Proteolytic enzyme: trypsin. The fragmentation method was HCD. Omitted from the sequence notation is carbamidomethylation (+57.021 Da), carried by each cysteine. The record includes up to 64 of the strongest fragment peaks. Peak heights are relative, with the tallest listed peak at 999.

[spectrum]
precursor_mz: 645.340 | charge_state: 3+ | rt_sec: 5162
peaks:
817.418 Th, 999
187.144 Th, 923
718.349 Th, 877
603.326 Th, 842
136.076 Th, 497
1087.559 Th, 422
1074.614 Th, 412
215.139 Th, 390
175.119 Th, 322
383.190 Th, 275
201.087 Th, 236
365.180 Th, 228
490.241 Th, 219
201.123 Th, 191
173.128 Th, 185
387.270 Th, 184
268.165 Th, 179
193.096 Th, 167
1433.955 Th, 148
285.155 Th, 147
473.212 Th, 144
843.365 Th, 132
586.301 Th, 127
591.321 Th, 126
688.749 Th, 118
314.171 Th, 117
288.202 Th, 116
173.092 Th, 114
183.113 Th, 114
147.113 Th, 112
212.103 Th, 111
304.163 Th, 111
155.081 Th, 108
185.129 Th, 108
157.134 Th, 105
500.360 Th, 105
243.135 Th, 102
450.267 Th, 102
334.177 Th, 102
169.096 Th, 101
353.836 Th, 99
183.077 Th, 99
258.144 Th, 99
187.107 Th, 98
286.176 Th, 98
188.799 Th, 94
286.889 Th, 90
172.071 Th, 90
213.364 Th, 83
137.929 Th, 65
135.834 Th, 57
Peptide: EAISIGYLGNVVDLWER [99%]
Monoisotopic mass: 1932.9945 Da | Explained intensity: 60% | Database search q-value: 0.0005 | Observed mass: 1932.998 Da
Ions assigned:
136.08 → Imm-Y
157.13 → internal AI-CO
172.07 → internal GN
173.09 → a2
173.13 → internal IS-CO
175.12 → y1
183.08 → b2-H2O
183.11 → internal IS-H2O
185.13 → internal AI
201.09 → b2
201.12 → internal IS
258.14 → internal SIG
285.16 → internal LGN
286.18 → a3
304.16 → y2
314.17 → b3
334.18 → internal IGY
383.19 → b4-H2O
473.21 → y3-NH3
490.24 → y3
586.30 → y4-NH3
603.33 → y4
718.35 → y5
817.42 → y6
1087.56 → y9